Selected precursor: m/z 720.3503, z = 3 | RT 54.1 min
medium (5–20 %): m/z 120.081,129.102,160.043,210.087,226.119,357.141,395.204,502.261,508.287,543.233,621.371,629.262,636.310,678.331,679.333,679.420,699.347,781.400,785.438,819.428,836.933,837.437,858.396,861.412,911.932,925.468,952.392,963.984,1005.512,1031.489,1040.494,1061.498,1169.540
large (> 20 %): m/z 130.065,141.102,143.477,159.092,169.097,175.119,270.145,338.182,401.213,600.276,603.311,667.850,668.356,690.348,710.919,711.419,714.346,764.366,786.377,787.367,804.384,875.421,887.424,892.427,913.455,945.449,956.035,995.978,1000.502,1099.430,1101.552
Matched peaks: 338.182 -> y2+; 945.449 -> y16++; 887.424 -> y7+; 764.366 -> y13-NH3++; 169.097 -> b2+; 270.145 -> b3+; 786.377 -> y6+; 714.346 -> prec-H2O+++; 175.119 -> y1+; 141.102 -> a2+; 995.978 -> y17++; 600.276 -> y4+; 1000.502 -> y8+; 913.455 -> y16-CH4SO++; 1101.552 -> y9+; 120.081 -> F immonium; 699.347 -> y5+; 1031.489 -> y18++; 678.331 -> b13-H2O++
Proposed sequence: PATPTM(ox)EADKTLTSVFDYR
Chance of being right: 98%
PTMs: oxidation on M6
Calculated mass: 2158.0252 Da
Mass error: +1.8 ppm
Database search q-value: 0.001
Protein match: Condensin complex subunit dpy-26 (dpy-26, G5EGE9)
Taxon: Caenorhabditis elegans
Observed mass: 2158.029 Da
Order taken from the database: P4-K10, F16-D17

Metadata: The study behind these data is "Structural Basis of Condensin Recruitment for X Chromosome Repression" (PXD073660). Species: Caenorhabditis elegans. Sample details: treatment: BS3 cross-linking; dose: 0.5 mM BS3; extract: in-gel trypsin digest of cross-linked bands. Enzyme: trypsin. MS instrument: Orbitrap Ascend.